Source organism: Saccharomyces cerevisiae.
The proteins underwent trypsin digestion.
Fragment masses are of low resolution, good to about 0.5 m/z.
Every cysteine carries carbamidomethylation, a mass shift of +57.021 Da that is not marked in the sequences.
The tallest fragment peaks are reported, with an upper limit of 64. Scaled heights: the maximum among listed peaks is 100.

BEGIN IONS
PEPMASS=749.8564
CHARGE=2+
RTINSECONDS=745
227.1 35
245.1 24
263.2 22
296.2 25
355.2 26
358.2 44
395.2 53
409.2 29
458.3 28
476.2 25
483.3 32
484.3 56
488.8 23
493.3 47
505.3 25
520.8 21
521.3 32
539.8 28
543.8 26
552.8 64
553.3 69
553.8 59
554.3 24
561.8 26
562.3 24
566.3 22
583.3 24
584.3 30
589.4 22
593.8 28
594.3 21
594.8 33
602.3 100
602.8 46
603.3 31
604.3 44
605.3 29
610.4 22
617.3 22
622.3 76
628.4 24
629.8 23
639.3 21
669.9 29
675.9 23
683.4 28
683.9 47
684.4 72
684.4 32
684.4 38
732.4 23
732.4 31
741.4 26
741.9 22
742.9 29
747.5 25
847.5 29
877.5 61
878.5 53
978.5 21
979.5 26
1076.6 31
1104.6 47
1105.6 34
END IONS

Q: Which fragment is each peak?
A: b10^2 602.3; b5 622.3; b9^2 552.8; y7 877.5; y3 395.2; a4 493.3; b11^2 683.9; b9 1104.6; b5-H2O 604.3; b3 358.2; b2-H2O 227.1; b9 iso1 1105.6; b4 521.3; b7 847.5; y4-H2O 505.3; y2 296.2; b2 245.1; b8^2 488.8; b6-H2O or y6-NH3 732.4; a5 594.3; y8 978.5

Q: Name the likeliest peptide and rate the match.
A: EDLYTKPEQVYN
Assignment confidence: 99%
Could also be: none found